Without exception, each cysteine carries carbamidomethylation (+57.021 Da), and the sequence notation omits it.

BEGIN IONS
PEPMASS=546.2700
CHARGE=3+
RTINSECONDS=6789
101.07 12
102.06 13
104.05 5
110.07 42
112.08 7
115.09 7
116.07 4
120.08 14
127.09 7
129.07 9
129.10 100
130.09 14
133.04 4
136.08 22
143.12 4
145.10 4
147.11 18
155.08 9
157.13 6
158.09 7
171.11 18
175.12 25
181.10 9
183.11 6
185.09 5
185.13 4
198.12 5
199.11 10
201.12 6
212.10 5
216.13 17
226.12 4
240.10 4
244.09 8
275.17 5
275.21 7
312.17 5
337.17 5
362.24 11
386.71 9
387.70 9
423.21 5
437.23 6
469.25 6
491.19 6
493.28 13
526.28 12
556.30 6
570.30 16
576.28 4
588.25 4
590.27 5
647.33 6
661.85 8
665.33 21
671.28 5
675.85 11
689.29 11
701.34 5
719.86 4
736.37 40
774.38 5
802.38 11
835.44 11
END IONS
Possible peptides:
  TPSCKDIVAGDMSKK	0.99
Chemical formula: C67H117N19O24S2; Theoretical neutral mass: 1635.7960 Da; Error: -4.8 ppm; Matched intensity: 48%; Cleavages seen: 9 of 14; Source protein: Lymphocyte-specific protein 1 (LSP1, P33241); Protein positions: 280-294; Protein's organism: Homo sapiens; Measured neutral mass: 1635.788 Da; Stretches of unproven order: T1-P2, S3-D6, G10-D11
Peak annotations:
104.05 M immonium
129.10 y1-H2O
130.09 y1-NH3
133.04 C(cam) immonium
147.11 y1
171.11 a2
181.10 b2-H2O
199.11 b2
244.09 AGD internal
275.21 y2
362.24 y3
491.19 SCKD internal
493.28 y4
588.25 PSCKD internal
647.33 y6-H2O
665.33 y6
671.28 b6-H2O
689.29 b6
719.86 y13 2+
736.37 y7
774.38 a7
802.38 b7
835.44 y8

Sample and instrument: Derived from Homo sapiens. Experimental condition: material: peripheral blood mononuclear cells; treatment: inflammatory stimulation; extract: nuclear proteins; method: Q Exactive LC-MS/MS. Digestion: trypsin. Dissociation method: HCD.